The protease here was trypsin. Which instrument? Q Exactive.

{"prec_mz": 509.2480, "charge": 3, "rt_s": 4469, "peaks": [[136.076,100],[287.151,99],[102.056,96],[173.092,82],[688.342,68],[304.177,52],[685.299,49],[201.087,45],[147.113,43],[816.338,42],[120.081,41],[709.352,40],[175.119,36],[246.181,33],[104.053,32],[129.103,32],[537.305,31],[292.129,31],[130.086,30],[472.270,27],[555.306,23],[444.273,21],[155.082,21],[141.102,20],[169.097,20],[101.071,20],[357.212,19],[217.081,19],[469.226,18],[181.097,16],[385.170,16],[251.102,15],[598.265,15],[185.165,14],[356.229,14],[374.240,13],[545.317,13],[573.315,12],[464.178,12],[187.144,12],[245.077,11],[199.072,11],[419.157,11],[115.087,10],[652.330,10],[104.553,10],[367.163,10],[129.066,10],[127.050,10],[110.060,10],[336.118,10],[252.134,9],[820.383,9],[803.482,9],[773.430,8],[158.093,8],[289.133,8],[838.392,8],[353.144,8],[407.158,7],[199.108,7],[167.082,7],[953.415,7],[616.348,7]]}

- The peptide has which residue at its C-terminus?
  Lysine, K.

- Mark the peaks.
  147.113 -> y1, 246.181 -> y2, 374.240 -> y3, 537.305 -> y4, 652.330 -> y5, 709.352 -> y6, 838.392 -> y7, 953.415 -> y8, 304.177 -> b2, 472.270 -> b4, 573.315 -> b5, 688.342 -> b6, 129.103 -> y1-H2O, 130.086 -> y1-NH3, 356.229 -> y3-H2O, 357.212 -> y3-NH3, 820.383 -> y7-H2O, 287.151 -> b2-NH3, 555.306 -> b5-H2O, 444.273 -> a4, 545.317 -> a5, 141.102 -> internal PA-CO, 155.082 -> internal AT-H2O, 169.097 -> internal PA, 173.092 -> internal AT, 199.072 -> internal TD-H2O, 217.081 -> internal TD, 245.077 -> internal DE, 292.129 -> internal YQ, 336.118 -> internal GDY, 385.170 -> internal PATD, 407.158 -> internal DYQ, 464.178 -> internal GDYQ, 101.071 -> immonium Q, 102.056 -> immonium E, 120.081 -> immonium F, 136.076 -> immonium Y

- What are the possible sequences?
  FRPATDEGDYQVK (0.99)
Likely also present: AEMSEYMR [z=2] - 175.119 -> y1, 201.087 -> b2, 419.157 -> b4, 469.226 -> y3, 598.265 -> y4, 685.299 -> y5, 816.338 -> y6